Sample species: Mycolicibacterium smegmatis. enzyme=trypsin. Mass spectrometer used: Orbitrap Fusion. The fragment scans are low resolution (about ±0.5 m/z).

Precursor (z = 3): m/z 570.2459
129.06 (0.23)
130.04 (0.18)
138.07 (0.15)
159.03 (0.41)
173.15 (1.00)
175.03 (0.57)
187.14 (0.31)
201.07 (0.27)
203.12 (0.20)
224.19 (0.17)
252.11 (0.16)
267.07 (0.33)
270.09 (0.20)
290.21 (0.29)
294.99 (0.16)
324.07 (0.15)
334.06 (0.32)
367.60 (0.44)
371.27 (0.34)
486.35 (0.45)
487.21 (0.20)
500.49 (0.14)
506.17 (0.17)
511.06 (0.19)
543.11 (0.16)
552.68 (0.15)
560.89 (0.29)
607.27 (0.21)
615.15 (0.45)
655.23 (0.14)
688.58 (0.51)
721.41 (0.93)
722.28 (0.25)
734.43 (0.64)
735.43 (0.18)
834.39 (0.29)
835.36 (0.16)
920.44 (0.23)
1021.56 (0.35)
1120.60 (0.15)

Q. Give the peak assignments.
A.
175.03	y1 +R
290.21	y2 +D
506.17	y4 +SE
607.27	y5 +T
721.41	y6 +N
834.39	y7 +I
486.35	y8++ +H
367.60	y9+++ +E
615.15	y11++ +AG
688.58	y12++ +F
187.14	b2 +DA
334.06	b3 +M(+15.99)
159.03	a2
722.28	y6 M+1
835.36	y7 M+1

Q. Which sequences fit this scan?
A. DAM(+15.99)FAGEHINTSEDR
Probability: 99%

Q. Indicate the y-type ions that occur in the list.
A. y1, y2, y4, y5, y6, y7, y8, y9, y11 and y12.

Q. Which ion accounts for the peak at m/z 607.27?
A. The peak at m/z 607.27 is assigned to y5, which represents the last 5 residues (TSEDR), charge 1+.

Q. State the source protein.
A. Glucose-6-phosphate isomerase (pgi, A0R3N9), residues 78 to 92.

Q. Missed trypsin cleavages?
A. None present.